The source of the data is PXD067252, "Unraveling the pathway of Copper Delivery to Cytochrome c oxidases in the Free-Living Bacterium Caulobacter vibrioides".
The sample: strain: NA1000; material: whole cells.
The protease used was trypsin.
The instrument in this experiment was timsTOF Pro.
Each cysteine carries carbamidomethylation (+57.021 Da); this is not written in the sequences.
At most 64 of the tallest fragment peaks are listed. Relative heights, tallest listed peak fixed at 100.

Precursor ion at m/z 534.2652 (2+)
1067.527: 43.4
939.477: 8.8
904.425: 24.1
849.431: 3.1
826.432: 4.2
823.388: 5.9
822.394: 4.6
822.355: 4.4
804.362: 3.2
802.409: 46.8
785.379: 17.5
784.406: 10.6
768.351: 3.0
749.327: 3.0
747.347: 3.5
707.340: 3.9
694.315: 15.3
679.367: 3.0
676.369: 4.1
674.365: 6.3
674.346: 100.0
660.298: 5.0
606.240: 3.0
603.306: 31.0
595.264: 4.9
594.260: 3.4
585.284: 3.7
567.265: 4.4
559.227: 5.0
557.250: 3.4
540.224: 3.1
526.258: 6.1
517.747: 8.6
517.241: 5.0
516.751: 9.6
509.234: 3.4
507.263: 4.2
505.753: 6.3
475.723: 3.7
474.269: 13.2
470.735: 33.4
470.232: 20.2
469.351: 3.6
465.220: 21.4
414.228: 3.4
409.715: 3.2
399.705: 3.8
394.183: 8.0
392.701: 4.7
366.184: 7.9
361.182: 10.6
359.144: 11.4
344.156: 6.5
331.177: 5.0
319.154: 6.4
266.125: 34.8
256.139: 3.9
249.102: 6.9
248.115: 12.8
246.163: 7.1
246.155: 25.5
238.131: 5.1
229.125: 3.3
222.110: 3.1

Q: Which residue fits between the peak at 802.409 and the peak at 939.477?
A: The gap is 137.068, which matches histidine (H), residue mass 137.059.

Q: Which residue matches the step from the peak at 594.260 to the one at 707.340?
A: The spacing comes out at 113.080. That corresponds to leucine or isoleucine (L/I), residue mass 113.084.

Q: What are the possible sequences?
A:
#1 GAHQAELDAR, 99%

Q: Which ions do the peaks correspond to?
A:
mz,ion
246.155,y2 +AR
361.182,y3 +D
474.269,y4 +L
603.306,y5 +E
674.346,y6 +A
802.409,y7 +Q
939.477,y8 +H
470.232,y8^2+
505.753,y9^2+ +A
266.125,b3 +GAH
394.183,b4 +Q
465.220,b5 +A
594.260,b6 +E
707.340,b7 +L
344.156,y3-17
784.406,y7-18
785.379,y7-17
392.701,y7-18^2+
248.115,b3-18
804.362,b8-18
238.131,a3
1067.527,p

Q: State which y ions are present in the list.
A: y2, y3, y4, y5, y6, y7, y8 and y9.

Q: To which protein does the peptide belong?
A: CoA-transferase family III protein (CCNA_03677, A0A0H3CE04), residues 286 to 295.

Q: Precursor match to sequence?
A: Expected m/z 534.2651; deviation +0.3 ppm.

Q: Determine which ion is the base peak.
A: The peak at m/z 674.346 belongs to y6, i.e. the last 6 residues (AELDAR), charge 1+.